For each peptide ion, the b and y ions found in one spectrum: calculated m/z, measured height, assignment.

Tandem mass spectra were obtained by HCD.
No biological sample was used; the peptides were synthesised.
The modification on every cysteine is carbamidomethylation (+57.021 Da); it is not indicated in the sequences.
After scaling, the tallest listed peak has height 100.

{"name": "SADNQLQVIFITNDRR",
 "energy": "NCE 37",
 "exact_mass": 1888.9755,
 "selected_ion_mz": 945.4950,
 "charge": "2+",
 "ions": {"159.076": [23, "b(2)"],"175.119": [95, "y(1)"],"274.103": [29, "b(3)"],"331.220": [100, "y(2)"],"388.146": [38, "b(4)"],"516.205": [47, "b(5)"],"629.289": [17, "b(6)"],"631.354": [11, "y(10)^2+"],"661.338": [8, "y(5)"],"808.947": [46, "y(13)^2+"],"856.416": [10, "b(8)"],"866.460": [8, "y(14)^2+"]}}

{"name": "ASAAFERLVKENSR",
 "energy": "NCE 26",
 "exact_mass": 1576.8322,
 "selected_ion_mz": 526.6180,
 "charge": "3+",
 "ions": {"159.076": [24, "b(2)"],"175.119": [1, "y(1)"],"230.114": [7, "b(3)"],"262.151": [1, "y(2)"],"301.151": [7, "b(4)"],"317.169": [6, "y(5)^2+"],"366.704": [2, "y(6)^2+"],"367.185": [4, "b(7)^2+"],"376.194": [4, "y(3)"],"423.246": [1, "y(7)^2+"],"423.727": [3, "b(8)^2+"],"448.219": [1, "b(5)"],"473.261": [1, "b(9)^2+"],"501.296": [10, "y(8)^2+"],"505.237": [10, "y(4)"],"565.817": [17, "y(9)^2+"],"577.262": [1, "b(6)"],"601.830": [2, "b(11)^2+"],"633.331": [13, "y(5)"],"639.352": [57, "y(10)^2+"],"674.870": [69, "y(11)^2+"],"702.367": [2, "b(13)^2+"],"710.389": [100, "y(12)^2+"],"732.400": [2, "y(6)"],"733.363": [2, "b(7)"],"753.905": [39, "y(13)^2+"],"845.484": [1, "y(7)"],"846.447": [4, "b(8)"],"945.515": [4, "b(9)"]}}

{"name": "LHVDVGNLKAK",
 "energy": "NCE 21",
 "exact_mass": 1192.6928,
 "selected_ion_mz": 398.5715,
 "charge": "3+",
 "ions": {"147.113": [9, "y(1)"],"218.150": [4, "y(2)"],"230.168": [4, "y(4)^2+"],"251.150": [57, "b(2)"],"287.190": [5, "y(5)^2+"],"311.171": [5, "b(6)^2+"],"315.700": [9, "y(6)^2+"],"346.245": [15, "y(3)"],"350.219": [9, "b(3)"],"365.235": [41, "y(7)^2+"],"422.748": [17, "y(8)^2+"],"459.329": [17, "y(4)"],"465.246": [35, "b(4)"],"472.282": [100, "y(9)^2+"],"524.301": [4, "b(10)^2+"],"540.812": [32, "y(10)^2+"],"564.314": [8, "b(5)"],"573.372": [13, "y(5)"],"621.336": [11, "b(6)"],"630.393": [20, "y(6)"],"729.462": [8, "y(7)"],"735.378": [8, "b(7)"],"844.489": [5, "y(8)"],"848.462": [3, "b(8)"]}}

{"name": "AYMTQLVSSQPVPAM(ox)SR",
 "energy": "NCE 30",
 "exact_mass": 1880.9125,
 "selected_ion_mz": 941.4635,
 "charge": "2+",
 "ions": {"175.119": [5, "y(1)"],"235.108": [24, "b(2)"],"262.151": [7, "y(2)"],"366.148": [10, "b(3)"],"409.186": [3, "y(3)"],"467.196": [10, "b(4)"],"480.223": [2, "y(4)"],"577.276": [100, "y(5)"],"595.254": [11, "b(5)"],"644.340": [4, "y(12)^2+"],"676.345": [6, "y(6)"],"708.339": [24, "b(6)"],"773.397": [85, "y(7)"],"807.407": [13, "b(7)"],"894.439": [3, "b(8)"],"901.456": [15, "y(8)"],"988.488": [23, "y(9)"],"1075.520": [70, "y(10)"],"1174.589": [36, "y(11)"],"1287.673": [16, "y(12)"],"1415.731": [5, "y(13)"],"1516.779": [3, "y(14)"]}}